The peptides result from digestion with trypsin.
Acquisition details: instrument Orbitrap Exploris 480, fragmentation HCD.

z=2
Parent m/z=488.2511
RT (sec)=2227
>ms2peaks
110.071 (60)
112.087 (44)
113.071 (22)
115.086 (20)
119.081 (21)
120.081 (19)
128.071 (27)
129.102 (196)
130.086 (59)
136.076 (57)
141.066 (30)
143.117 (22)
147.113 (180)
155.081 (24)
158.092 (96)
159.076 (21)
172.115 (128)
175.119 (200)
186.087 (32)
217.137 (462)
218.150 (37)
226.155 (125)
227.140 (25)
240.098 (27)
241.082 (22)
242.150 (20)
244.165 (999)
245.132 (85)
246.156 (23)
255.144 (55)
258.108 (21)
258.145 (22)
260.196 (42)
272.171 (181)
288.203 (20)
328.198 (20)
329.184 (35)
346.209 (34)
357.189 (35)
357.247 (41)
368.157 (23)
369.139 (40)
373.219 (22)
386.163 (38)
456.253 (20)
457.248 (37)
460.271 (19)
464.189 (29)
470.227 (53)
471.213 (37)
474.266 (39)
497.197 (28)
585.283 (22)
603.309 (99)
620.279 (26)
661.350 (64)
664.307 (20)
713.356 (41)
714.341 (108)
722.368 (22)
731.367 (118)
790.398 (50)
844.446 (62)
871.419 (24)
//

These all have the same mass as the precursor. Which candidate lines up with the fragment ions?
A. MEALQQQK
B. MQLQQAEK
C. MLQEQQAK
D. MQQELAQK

The peptide is MLQEQQAK (C).

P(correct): 99%
What each peak is: 129.102 [y1-H2O], 130.086 [y1-NH3], 147.113 [y1], 217.137 [a2], 218.150 [y2], 245.132 [b2], 328.198 [y3-H2O], 329.184 [y3-NH3], 346.209 [y3], 368.157 [int. QEQ-H2O], 386.163 [int. QEQ], 456.253 [y4-H2O], 474.266 [y4], 603.309 [y5], 713.356 [y6-H2O], 714.341 [y6-NH3], 731.367 [y6], 844.446 [y7]